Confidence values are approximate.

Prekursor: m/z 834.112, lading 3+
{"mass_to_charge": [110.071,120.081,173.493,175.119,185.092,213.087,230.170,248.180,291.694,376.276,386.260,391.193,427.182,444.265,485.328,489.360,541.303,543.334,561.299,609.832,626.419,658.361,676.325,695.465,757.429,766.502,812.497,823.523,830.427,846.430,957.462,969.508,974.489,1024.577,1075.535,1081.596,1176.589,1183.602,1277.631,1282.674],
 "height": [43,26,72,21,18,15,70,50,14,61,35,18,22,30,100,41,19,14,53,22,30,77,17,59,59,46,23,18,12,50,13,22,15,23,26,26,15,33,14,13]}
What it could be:
  (tmt)-VDVDVPDVDVHGPDWHLK(tmt) - 99%
PTMs: a TMT 6/10/11-plex tag on the N-terminus and a TMT 6/10/11-plex tag on K18
Elemental formula: C108[13C]8H176N26[15N]2O33
Explained intensity: 50%
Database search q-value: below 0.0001
Order not fixed by the main ion series: V1-D2, P6-D7, V8-D9, P13-D14
Peaks accounted for: 376.28 (y1); 489.36 (y2); 626.42 (y3); 812.50 (y4); 1024.58 (y6); 1081.60 (y7); 541.30 (y7(2+)); 609.83 (y8(2+)); 444.27 (b2); 543.33 (b3); 658.36 (b4); 757.43 (b5); 969.51 (b7); 1183.60 (b9); 1282.67 (b10); 185.09 (internal-PD-CO); 213.09 (internal-PD); 427.18 (internal-DVPD); 110.07 (H immonium); 230.17 (tag ion)

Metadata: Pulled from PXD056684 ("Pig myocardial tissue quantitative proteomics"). In terms of species, the sample is from Sus scrofa domesticus. Sample conditions: strain: Large White; material: myocardial tissue. Proteolysis was carried out with trypsin. Fragmentation by HCD; spectra measured on Orbitrap Fusion.